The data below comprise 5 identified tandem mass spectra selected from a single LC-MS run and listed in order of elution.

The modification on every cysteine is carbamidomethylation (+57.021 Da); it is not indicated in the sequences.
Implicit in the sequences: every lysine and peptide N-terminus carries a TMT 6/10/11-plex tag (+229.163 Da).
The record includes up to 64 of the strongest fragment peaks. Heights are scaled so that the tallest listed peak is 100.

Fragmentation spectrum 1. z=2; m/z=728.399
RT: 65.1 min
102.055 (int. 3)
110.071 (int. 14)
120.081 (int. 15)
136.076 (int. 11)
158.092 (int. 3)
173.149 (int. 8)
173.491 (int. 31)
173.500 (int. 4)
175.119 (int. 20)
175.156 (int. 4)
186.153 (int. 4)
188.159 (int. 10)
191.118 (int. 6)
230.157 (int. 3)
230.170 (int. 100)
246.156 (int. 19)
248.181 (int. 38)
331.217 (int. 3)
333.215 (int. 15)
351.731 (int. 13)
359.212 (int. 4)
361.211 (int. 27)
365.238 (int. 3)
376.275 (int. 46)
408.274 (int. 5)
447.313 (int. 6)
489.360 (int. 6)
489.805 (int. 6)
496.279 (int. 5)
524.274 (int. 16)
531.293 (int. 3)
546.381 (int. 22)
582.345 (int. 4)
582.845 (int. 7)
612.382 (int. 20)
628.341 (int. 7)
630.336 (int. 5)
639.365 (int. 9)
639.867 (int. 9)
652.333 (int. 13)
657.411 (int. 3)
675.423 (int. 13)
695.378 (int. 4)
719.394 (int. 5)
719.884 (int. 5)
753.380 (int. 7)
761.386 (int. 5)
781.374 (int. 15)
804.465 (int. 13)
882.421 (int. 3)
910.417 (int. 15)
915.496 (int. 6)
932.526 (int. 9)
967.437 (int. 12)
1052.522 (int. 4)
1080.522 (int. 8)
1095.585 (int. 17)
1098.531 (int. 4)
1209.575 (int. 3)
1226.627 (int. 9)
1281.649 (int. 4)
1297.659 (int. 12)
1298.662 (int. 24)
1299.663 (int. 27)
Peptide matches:
1) MYQEEGLK [0.99]
Modifications: only the fixed ones
Cleavages seen: 7 of 7
Explained peaks:
102.055 (int. 3) (imm. E)
110.071 (int. 14) (unassigned)
120.081 (int. 15) (unassigned)
136.076 (int. 11) (imm. Y)
158.092 (int. 3) (unassigned)
173.149 (int. 8) (unassigned)
173.491 (int. 31) (unassigned)
173.500 (int. 4) (unassigned)
175.119 (int. 20) (unassigned)
175.156 (int. 4) (unassigned)
186.153 (int. 4) (unassigned)
188.159 (int. 10) (unassigned)
191.118 (int. 6) (unassigned)
230.157 (int. 3) (unassigned)
230.170 (int. 100) (intact tag)
246.156 (int. 19) (unassigned)
248.181 (int. 38) (unassigned)
331.217 (int. 3) (unassigned)
333.215 (int. 15) (a1)
351.731 (int. 13) (unassigned)
359.212 (int. 4) (unassigned)
361.211 (int. 27) (b1)
365.238 (int. 3) (unassigned)
376.275 (int. 46) (y1)
408.274 (int. 5) (unassigned)
447.313 (int. 6) (unassigned)
489.360 (int. 6) (y2)
489.805 (int. 6) (unassigned)
496.279 (int. 5) (a2)
524.274 (int. 16) (b2)
531.293 (int. 3) (unassigned)
546.381 (int. 22) (y3)
582.345 (int. 4) (unassigned)
582.845 (int. 7) (unassigned)
612.382 (int. 20) (unassigned)
628.341 (int. 7) (unassigned)
630.336 (int. 5) (unassigned)
639.365 (int. 9) (unassigned)
639.867 (int. 9) (unassigned)
652.333 (int. 13) (b3)
657.411 (int. 3) (y4-H2O)
675.423 (int. 13) (y4)
695.378 (int. 4) (unassigned)
719.394 (int. 5) (precursor-H2O++)
719.884 (int. 5) (precursor-NH3++)
753.380 (int. 7) (a4)
761.386 (int. 5) (unassigned)
781.374 (int. 15) (b4)
804.465 (int. 13) (y5)
882.421 (int. 3) (a5)
910.417 (int. 15) (b5)
915.496 (int. 6) (y6-NH3)
932.526 (int. 9) (y6)
967.437 (int. 12) (b6)
1052.522 (int. 4) (a7)
1080.522 (int. 8) (b7)
1095.585 (int. 17) (y7)
1098.531 (int. 4) (unassigned)
1209.575 (int. 3) (unassigned)
1226.627 (int. 9) (unassigned)
1281.649 (int. 4) (unassigned)
1297.659 (int. 12) (unassigned)
1298.662 (int. 24) (unassigned)
1299.663 (int. 27) (unassigned)

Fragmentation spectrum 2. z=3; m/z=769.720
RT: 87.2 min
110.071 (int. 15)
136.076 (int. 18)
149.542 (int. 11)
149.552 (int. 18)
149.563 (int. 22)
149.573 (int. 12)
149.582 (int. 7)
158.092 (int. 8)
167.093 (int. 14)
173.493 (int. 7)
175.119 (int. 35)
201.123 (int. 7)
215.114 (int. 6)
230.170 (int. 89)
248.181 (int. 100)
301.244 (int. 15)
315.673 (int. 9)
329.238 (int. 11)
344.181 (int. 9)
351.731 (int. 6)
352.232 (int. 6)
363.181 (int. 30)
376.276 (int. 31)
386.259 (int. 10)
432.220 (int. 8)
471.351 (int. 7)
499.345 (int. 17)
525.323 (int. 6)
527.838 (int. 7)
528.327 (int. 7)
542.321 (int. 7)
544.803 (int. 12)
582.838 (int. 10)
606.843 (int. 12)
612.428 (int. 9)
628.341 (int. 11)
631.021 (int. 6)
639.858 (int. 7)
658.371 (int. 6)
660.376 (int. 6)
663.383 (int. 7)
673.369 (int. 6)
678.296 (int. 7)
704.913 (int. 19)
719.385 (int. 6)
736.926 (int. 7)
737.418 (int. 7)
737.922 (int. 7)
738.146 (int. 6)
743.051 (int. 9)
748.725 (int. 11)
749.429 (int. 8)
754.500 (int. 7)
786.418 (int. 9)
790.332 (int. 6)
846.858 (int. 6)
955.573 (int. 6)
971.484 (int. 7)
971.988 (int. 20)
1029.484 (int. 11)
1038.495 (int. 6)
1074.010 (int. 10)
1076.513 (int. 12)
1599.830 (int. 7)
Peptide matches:
1) ERDVILQELQENDSSM(+15.99)R [0.90]
Modifications: oxidation on M16
Cleavages seen: 6 of 16
From protein: Cytochrome b-c1 complex subunit 1, mitochondrial (UQCRC1, A0A4X1T0P2)
Explained peaks:
110.071 (int. 15) (unassigned)
136.076 (int. 18) (unassigned)
149.542 (int. 11) (unassigned)
149.552 (int. 18) (unassigned)
149.563 (int. 22) (unassigned)
149.573 (int. 12) (unassigned)
149.582 (int. 7) (unassigned)
158.092 (int. 8) (y1-NH3)
167.093 (int. 14) (unassigned)
173.493 (int. 7) (unassigned)
175.119 (int. 35) (y1)
201.123 (int. 7) (unassigned)
215.114 (int. 6) (unassigned)
230.170 (int. 89) (intact tag)
248.181 (int. 100) (unassigned)
301.244 (int. 15) (unassigned)
315.673 (int. 9) (b3++)
329.238 (int. 11) (unassigned)
344.181 (int. 9) (unassigned)
351.731 (int. 6) (unassigned)
352.232 (int. 6) (unassigned)
363.181 (int. 30) (unassigned)
376.276 (int. 31) (unassigned)
386.259 (int. 10) (unassigned)
432.220 (int. 8) (y4-CH4SO)
471.351 (int. 7) (unassigned)
499.345 (int. 17) (unassigned)
525.323 (int. 6) (unassigned)
527.838 (int. 7) (unassigned)
528.327 (int. 7) (unassigned)
542.321 (int. 7) (b7++)
544.803 (int. 12) (unassigned)
582.838 (int. 10) (unassigned)
606.843 (int. 12) (b8++)
612.428 (int. 9) (unassigned)
628.341 (int. 11) (unassigned)
631.021 (int. 6) (unassigned)
639.858 (int. 7) (unassigned)
658.371 (int. 6) (unassigned)
660.376 (int. 6) (unassigned)
663.383 (int. 7) (b9++)
673.369 (int. 6) (unassigned)
678.296 (int. 7) (unassigned)
704.913 (int. 19) (unassigned)
719.385 (int. 6) (unassigned)
736.926 (int. 7) (unassigned)
737.418 (int. 7) (unassigned)
737.922 (int. 7) (unassigned)
738.146 (int. 6) (unassigned)
743.051 (int. 9) (unassigned)
748.725 (int. 11) (unassigned)
749.429 (int. 8) (unassigned)
754.500 (int. 7) (unassigned)
786.418 (int. 9) (unassigned)
790.332 (int. 6) (y7-CH4SO)
846.858 (int. 6) (unassigned)
955.573 (int. 6) (b6)
971.484 (int. 7) (unassigned)
971.988 (int. 20) (unassigned)
1029.484 (int. 11) (unassigned)
1038.495 (int. 6) (unassigned)
1074.010 (int. 10) (unassigned)
1076.513 (int. 12) (unassigned)
1599.830 (int. 7) (unassigned)

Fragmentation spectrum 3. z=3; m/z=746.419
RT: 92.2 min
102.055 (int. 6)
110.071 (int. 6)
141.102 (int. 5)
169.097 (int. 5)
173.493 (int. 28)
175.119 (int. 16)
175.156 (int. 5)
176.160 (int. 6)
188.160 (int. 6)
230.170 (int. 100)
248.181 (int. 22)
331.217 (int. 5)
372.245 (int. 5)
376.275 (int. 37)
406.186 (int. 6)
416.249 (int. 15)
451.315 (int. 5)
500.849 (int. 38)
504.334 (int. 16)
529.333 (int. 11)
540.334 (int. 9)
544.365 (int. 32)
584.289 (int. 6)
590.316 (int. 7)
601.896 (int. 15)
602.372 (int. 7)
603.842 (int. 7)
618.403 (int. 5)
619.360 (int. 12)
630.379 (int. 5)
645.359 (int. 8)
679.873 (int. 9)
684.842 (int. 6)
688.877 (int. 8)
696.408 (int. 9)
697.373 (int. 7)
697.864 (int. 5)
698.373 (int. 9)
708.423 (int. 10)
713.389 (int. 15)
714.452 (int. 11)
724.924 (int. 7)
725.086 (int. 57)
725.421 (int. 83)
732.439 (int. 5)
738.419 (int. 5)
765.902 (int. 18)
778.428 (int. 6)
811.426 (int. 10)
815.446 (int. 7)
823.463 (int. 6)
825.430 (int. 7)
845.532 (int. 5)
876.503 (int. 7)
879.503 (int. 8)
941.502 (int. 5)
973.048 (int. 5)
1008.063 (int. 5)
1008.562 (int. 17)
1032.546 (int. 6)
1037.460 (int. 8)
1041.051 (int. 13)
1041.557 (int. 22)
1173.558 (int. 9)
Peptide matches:
1) WLTSEM(+15.99)EDVKPAK [0.99]
Modifications: oxidation on M6
Cleavages seen: 8 of 12
Explained peaks:
102.055 (int. 6) (imm. E)
110.071 (int. 6) (unassigned)
141.102 (int. 5) (unassigned)
169.097 (int. 5) (unassigned)
173.493 (int. 28) (unassigned)
175.119 (int. 16) (unassigned)
175.156 (int. 5) (unassigned)
176.160 (int. 6) (unassigned)
188.160 (int. 6) (unassigned)
230.170 (int. 100) (intact tag)
248.181 (int. 22) (unassigned)
331.217 (int. 5) (unassigned)
372.245 (int. 5) (unassigned)
376.275 (int. 37) (y1)
406.186 (int. 6) (unassigned)
416.249 (int. 15) (b1)
451.315 (int. 5) (y4++)
500.849 (int. 38) (y5++)
504.334 (int. 16) (unassigned)
529.333 (int. 11) (b2)
540.334 (int. 9) (unassigned)
544.365 (int. 32) (y3)
584.289 (int. 6) (unassigned)
590.316 (int. 7) (unassigned)
601.896 (int. 15) (unassigned)
602.372 (int. 7) (unassigned)
603.842 (int. 7) (unassigned)
618.403 (int. 5) (unassigned)
619.360 (int. 12) (unassigned)
630.379 (int. 5) (b3)
645.359 (int. 8) (unassigned)
679.873 (int. 9) (unassigned)
684.842 (int. 6) (unassigned)
688.877 (int. 8) (unassigned)
696.408 (int. 9) (y8++)
697.373 (int. 7) (unassigned)
697.864 (int. 5) (unassigned)
698.373 (int. 9) (unassigned)
708.423 (int. 10) (unassigned)
713.389 (int. 15) (unassigned)
714.452 (int. 11) (unassigned)
724.924 (int. 7) (unassigned)
725.086 (int. 57) (precursor-CH4SO+++)
725.421 (int. 83) (precursor-CH4SO+++ M+1)
732.439 (int. 5) (unassigned)
738.419 (int. 5) (unassigned)
765.902 (int. 18) (unassigned)
778.428 (int. 6) (unassigned)
811.426 (int. 10) (unassigned)
815.446 (int. 7) (unassigned)
823.463 (int. 6) (unassigned)
825.430 (int. 7) (unassigned)
845.532 (int. 5) (unassigned)
876.503 (int. 7) (unassigned)
879.503 (int. 8) (unassigned)
941.502 (int. 5) (unassigned)
973.048 (int. 5) (unassigned)
1008.063 (int. 5) (unassigned)
1008.562 (int. 17) (unassigned)
1032.546 (int. 6) (unassigned)
1037.460 (int. 8) (unassigned)
1041.051 (int. 13) (unassigned)
1041.557 (int. 22) (unassigned)
1173.558 (int. 9) (b8-CH4SO)

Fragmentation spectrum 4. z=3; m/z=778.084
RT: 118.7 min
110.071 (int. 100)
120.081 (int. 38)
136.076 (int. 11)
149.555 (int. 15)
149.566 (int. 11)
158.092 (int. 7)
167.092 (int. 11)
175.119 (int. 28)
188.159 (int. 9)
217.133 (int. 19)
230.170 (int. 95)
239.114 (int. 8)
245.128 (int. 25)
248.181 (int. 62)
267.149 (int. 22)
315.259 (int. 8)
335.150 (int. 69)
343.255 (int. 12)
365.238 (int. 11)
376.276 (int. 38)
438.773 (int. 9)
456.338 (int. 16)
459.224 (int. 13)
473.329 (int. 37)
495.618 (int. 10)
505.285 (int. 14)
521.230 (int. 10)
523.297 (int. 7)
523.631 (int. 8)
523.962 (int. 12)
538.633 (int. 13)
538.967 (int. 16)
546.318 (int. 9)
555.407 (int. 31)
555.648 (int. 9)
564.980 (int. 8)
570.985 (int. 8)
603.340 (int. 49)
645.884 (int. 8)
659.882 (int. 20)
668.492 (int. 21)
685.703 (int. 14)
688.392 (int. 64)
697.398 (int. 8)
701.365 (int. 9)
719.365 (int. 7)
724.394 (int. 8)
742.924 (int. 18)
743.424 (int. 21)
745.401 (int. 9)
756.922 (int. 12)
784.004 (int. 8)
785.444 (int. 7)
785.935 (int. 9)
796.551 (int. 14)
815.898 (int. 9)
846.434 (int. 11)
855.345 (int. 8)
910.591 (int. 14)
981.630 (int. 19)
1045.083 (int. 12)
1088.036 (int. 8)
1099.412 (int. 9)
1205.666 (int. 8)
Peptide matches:
1) KSMAASGNLGHTPFVDEL [0.90]
Modifications: only the fixed ones
Cleavages seen: 7 of 17
Explained peaks:
110.071 (int. 100) (imm. H)
120.081 (int. 38) (imm. F)
136.076 (int. 11) (unassigned)
149.555 (int. 15) (unassigned)
149.566 (int. 11) (unassigned)
158.092 (int. 7) (unassigned)
167.092 (int. 11) (unassigned)
175.119 (int. 28) (unassigned)
188.159 (int. 9) (unassigned)
217.133 (int. 19) (unassigned)
230.170 (int. 95) (intact tag)
239.114 (int. 8) (unassigned)
245.128 (int. 25) (unassigned)
248.181 (int. 62) (unassigned)
267.149 (int. 22) (unassigned)
315.259 (int. 8) (unassigned)
335.150 (int. 69) (unassigned)
343.255 (int. 12) (unassigned)
365.238 (int. 11) (unassigned)
376.276 (int. 38) (unassigned)
438.773 (int. 9) (b4++)
456.338 (int. 16) (unassigned)
459.224 (int. 13) (internal-PFVD)
473.329 (int. 37) (unassigned)
495.618 (int. 10) (unassigned)
505.285 (int. 14) (unassigned)
521.230 (int. 10) (unassigned)
523.297 (int. 7) (unassigned)
523.631 (int. 8) (unassigned)
523.962 (int. 12) (unassigned)
538.633 (int. 13) (unassigned)
538.967 (int. 16) (unassigned)
546.318 (int. 9) (b7++)
555.407 (int. 31) (unassigned)
555.648 (int. 9) (unassigned)
564.980 (int. 8) (unassigned)
570.985 (int. 8) (unassigned)
603.340 (int. 49) (b8++)
645.884 (int. 8) (unassigned)
659.882 (int. 20) (b9++)
668.492 (int. 21) (unassigned)
685.703 (int. 14) (unassigned)
688.392 (int. 64) (b10++)
697.398 (int. 8) (unassigned)
701.365 (int. 9) (unassigned)
719.365 (int. 7) (y6)
724.394 (int. 8) (unassigned)
742.924 (int. 18) (unassigned)
743.424 (int. 21) (unassigned)
745.401 (int. 9) (unassigned)
756.922 (int. 12) (b11++)
784.004 (int. 8) (unassigned)
785.444 (int. 7) (unassigned)
785.935 (int. 9) (unassigned)
796.551 (int. 14) (unassigned)
815.898 (int. 9) (unassigned)
846.434 (int. 11) (unassigned)
855.345 (int. 8) (unassigned)
910.591 (int. 14) (unassigned)
981.630 (int. 19) (unassigned)
1045.083 (int. 12) (unassigned)
1088.036 (int. 8) (unassigned)
1099.412 (int. 9) (unassigned)
1205.666 (int. 8) (b8)

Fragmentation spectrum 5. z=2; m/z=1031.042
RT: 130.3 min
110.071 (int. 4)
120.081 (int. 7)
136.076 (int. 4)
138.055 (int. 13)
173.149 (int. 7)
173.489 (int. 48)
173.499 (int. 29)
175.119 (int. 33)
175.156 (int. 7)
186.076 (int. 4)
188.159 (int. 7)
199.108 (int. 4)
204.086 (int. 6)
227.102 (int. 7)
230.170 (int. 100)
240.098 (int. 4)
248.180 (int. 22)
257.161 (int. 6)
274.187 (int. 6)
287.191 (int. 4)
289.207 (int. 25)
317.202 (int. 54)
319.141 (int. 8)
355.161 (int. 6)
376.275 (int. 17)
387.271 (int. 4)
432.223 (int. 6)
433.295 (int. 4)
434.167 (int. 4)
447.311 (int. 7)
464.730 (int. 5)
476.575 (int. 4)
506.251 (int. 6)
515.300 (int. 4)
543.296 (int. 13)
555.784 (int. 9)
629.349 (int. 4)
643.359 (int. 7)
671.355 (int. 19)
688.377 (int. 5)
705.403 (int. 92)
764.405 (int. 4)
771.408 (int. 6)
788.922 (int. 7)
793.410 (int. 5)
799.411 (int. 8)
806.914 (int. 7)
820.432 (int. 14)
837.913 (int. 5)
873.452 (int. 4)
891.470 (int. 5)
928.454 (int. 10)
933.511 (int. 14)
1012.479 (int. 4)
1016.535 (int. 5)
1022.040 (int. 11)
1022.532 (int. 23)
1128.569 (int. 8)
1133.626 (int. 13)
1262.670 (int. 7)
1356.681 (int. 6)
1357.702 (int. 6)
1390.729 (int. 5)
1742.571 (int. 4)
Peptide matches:
1) SPEQQETVLDGNFIVR [0.99]
Modifications: only the fixed ones
Cleavages seen: 11 of 15
Explained peaks:
110.071 (int. 4) (unassigned)
120.081 (int. 7) (imm. F)
136.076 (int. 4) (unassigned)
138.055 (int. 13) (unassigned)
173.149 (int. 7) (unassigned)
173.489 (int. 48) (unassigned)
173.499 (int. 29) (unassigned)
175.119 (int. 33) (y1)
175.156 (int. 7) (unassigned)
186.076 (int. 4) (unassigned)
188.159 (int. 7) (unassigned)
199.108 (int. 4) (internal-PE-CO)
204.086 (int. 6) (unassigned)
227.102 (int. 7) (internal-PE)
230.170 (int. 100) (intact tag)
240.098 (int. 4) (unassigned)
248.180 (int. 22) (unassigned)
257.161 (int. 6) (y2-NH3)
274.187 (int. 6) (y2)
287.191 (int. 4) (unassigned)
289.207 (int. 25) (a1)
317.202 (int. 54) (b1)
319.141 (int. 8) (internal-GNF)
355.161 (int. 6) (internal-PEQ)
376.275 (int. 17) (unassigned)
387.271 (int. 4) (y3)
432.223 (int. 6) (internal-GNFI)
433.295 (int. 4) (unassigned)
434.167 (int. 4) (internal-DGNF)
447.311 (int. 7) (unassigned)
464.730 (int. 5) (unassigned)
476.575 (int. 4) (unassigned)
506.251 (int. 6) (unassigned)
515.300 (int. 4) (a3)
543.296 (int. 13) (b3)
555.784 (int. 9) (unassigned)
629.349 (int. 4) (unassigned)
643.359 (int. 7) (a4)
671.355 (int. 19) (b4)
688.377 (int. 5) (y6-NH3)
705.403 (int. 92) (y6)
764.405 (int. 4) (unassigned)
771.408 (int. 6) (unassigned)
788.922 (int. 7) (unassigned)
793.410 (int. 5) (unassigned)
799.411 (int. 8) (b5)
806.914 (int. 7) (unassigned)
820.432 (int. 14) (y7)
837.913 (int. 5) (unassigned)
873.452 (int. 4) (unassigned)
891.470 (int. 5) (unassigned)
928.454 (int. 10) (b6)
933.511 (int. 14) (y8)
1012.479 (int. 4) (b7-NH3)
1016.535 (int. 5) (unassigned)
1022.040 (int. 11) (precursor-H2O++)
1022.532 (int. 23) (precursor-NH3++)
1128.569 (int. 8) (b8)
1133.626 (int. 13) (y10)
1262.670 (int. 7) (y11)
1356.681 (int. 6) (b10)
1357.702 (int. 6) (unassigned)
1390.729 (int. 5) (y12)
1742.571 (int. 4) (unassigned)

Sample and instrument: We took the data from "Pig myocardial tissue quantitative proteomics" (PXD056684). In terms of species, the sample is from Sus scrofa domesticus. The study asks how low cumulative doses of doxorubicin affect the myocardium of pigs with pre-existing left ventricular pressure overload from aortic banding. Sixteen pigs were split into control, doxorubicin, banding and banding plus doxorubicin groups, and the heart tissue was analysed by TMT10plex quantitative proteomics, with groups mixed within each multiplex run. Recorded for this sample: strain: Large White; material: myocardial tissue. Digestion of the proteins employed trypsin. Measured on Orbitrap Fusion (HCD).